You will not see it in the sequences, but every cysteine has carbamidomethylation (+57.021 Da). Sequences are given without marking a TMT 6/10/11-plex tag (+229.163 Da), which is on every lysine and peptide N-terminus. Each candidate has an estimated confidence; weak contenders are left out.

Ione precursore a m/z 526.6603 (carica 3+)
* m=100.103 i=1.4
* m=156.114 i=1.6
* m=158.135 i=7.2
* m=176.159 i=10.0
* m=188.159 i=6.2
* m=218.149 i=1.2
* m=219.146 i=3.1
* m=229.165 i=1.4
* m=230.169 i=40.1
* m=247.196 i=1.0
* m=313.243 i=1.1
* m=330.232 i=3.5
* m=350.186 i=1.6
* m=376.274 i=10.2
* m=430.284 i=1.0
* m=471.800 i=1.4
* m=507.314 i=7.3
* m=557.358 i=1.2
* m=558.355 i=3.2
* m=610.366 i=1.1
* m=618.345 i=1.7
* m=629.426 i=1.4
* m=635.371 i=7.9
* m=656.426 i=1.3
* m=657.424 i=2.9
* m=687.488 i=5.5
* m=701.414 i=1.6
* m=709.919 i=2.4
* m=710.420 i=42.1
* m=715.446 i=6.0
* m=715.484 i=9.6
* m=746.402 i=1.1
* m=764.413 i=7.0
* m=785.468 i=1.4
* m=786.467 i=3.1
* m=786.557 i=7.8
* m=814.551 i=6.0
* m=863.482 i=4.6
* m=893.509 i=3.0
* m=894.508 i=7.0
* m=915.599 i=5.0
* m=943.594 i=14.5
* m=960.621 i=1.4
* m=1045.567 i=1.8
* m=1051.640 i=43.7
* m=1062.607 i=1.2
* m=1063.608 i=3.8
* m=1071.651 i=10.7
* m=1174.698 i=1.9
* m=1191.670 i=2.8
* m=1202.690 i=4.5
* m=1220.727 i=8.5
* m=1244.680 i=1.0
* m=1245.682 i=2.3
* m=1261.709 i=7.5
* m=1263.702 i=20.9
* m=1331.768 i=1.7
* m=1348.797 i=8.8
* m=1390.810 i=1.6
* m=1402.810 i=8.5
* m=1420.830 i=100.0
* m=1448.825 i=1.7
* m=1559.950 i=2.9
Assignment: QKVEQMK
Chance of being right: 99%
Other candidates: n/a
Explained intensity: 32%
Taxon: Nematostella vectensis
Stretches of unproven order: none
Peak labels:
* m=100.103 i=1.4 "n/a"
* m=156.114 i=1.6 "n/a"
* m=158.135 i=7.2 "n/a"
* m=176.159 i=10.0 "n/a"
* m=188.159 i=6.2 "n/a"
* m=218.149 i=1.2 "n/a"
* m=219.146 i=3.1 "n/a"
* m=229.165 i=1.4 "n/a"
* m=230.169 i=40.1 "cleaved tag"
* m=247.196 i=1.0 "n/a"
* m=313.243 i=1.1 "n/a"
* m=330.232 i=3.5 "a1"
* m=350.186 i=1.6 "n/a"
* m=376.274 i=10.2 "y1"
* m=430.284 i=1.0 "n/a"
* m=471.800 i=1.4 "n/a"
* m=507.314 i=7.3 "y2"
* m=557.358 i=1.2 "n/a"
* m=558.355 i=3.2 "n/a"
* m=610.366 i=1.1 "n/a"
* m=618.345 i=1.7 "y3-NH3"
* m=629.426 i=1.4 "n/a"
* m=635.371 i=7.9 "y3"
* m=656.426 i=1.3 "n/a"
* m=657.424 i=2.9 "n/a"
* m=687.488 i=5.5 "a2"
* m=701.414 i=1.6 "n/a"
* m=709.919 i=2.4 "n/a"
* m=710.420 i=42.1 "n/a"
* m=715.446 i=6.0 "n/a"
* m=715.484 i=9.6 "b2"
* m=746.402 i=1.1 "y4-H2O"
* m=764.413 i=7.0 "y4"
* m=785.468 i=1.4 "n/a"
* m=786.467 i=3.1 "n/a"
* m=786.557 i=7.8 "a3"
* m=814.551 i=6.0 "b3"
* m=863.482 i=4.6 "y5"
* m=893.509 i=3.0 "n/a"
* m=894.508 i=7.0 "n/a"
* m=915.599 i=5.0 "a4"
* m=943.594 i=14.5 "b4"
* m=960.621 i=1.4 "n/a"
* m=1045.567 i=1.8 "n/a"
* m=1051.640 i=43.7 "n/a"
* m=1062.607 i=1.2 "n/a"
* m=1063.608 i=3.8 "n/a"
* m=1071.651 i=10.7 "b5"
* m=1174.698 i=1.9 "a6"
* m=1191.670 i=2.8 "n/a"
* m=1202.690 i=4.5 "b6"
* m=1220.727 i=8.5 "y6"
* m=1244.680 i=1.0 "n/a"
* m=1245.682 i=2.3 "n/a"
* m=1261.709 i=7.5 "n/a"
* m=1263.702 i=20.9 "n/a"
* m=1331.768 i=1.7 "n/a"
* m=1348.797 i=8.8 "n/a"
* m=1390.810 i=1.6 "n/a"
* m=1402.810 i=8.5 "n/a"
* m=1420.830 i=100.0 "n/a"
* m=1448.825 i=1.7 "n/a"
* m=1559.950 i=2.9 "n/a"

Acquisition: The origin of the sample is Nematostella vectensis. Sample conditions: material: decellularized mesoglea (extracellular matrix). Digest: trypsin. Measurements were performed with Q Exactive as the instrument.